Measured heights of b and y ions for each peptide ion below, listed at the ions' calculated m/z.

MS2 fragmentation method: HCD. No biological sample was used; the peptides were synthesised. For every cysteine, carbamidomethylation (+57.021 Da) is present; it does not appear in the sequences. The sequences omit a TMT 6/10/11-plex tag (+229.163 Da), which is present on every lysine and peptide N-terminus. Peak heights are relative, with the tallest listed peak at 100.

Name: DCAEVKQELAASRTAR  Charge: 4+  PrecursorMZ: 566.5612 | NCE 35
175.119	52	y1
246.156	7	y2
295.672	7	y5²⁺
331.191	7	y6²⁺
345.197	31	b1
347.204	14	y3
366.709	3	y7²⁺
423.251	72	y8²⁺
487.290	10	y11³⁺
505.228	21	b2
520.312	55	y12³⁺
551.802	21	y10²⁺
563.327	14	y13³⁺
576.265	28	b3
581.321	66	b6²⁺
587.006	10	y14³⁺
639.680	7	b13³⁺
640.349	62	y15³⁺
645.350	62	b7²⁺
661.374	7	y6
673.363	17	b14³⁺
697.042	59	b15³⁺
705.307	59	b4
709.871	100	b8²⁺
730.431	10	y11²⁺
732.411	10	y7
766.413	14	b9²⁺
801.932	14	b10²⁺
804.376	10	b5
845.495	7	y8

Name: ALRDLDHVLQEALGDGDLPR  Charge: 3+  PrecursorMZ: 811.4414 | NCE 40
175.119	20	y1
272.172	13	y2
301.207	6	b1
343.213	10	b4²⁺
385.256	42	y3
414.291	3	b2
457.269	100	b6²⁺
525.798	57	b7²⁺
557.304	37	y5
575.333	23	b8²⁺
631.875	12	b9²⁺
685.419	3	b4
695.904	10	b10²⁺
729.353	10	y7
760.425	13	b11²⁺
795.944	5	b12²⁺
842.437	6	y8
913.530	26	b6
1042.516	9	y10
1050.589	7	b7
1170.575	7	y11
1283.659	13	y12
1382.727	3	y13
1519.786	7	y14

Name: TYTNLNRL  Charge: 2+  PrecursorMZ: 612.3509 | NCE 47
132.102	6	y1
288.203	18	y2
331.218	77	b1
402.246	21	y3
494.281	78	b2
515.330	6	y4
595.329	67	b3
629.373	11	y5
709.372	100	b4
730.421	8	y6
822.456	14	b5
893.484	15	y7
936.499	14	b6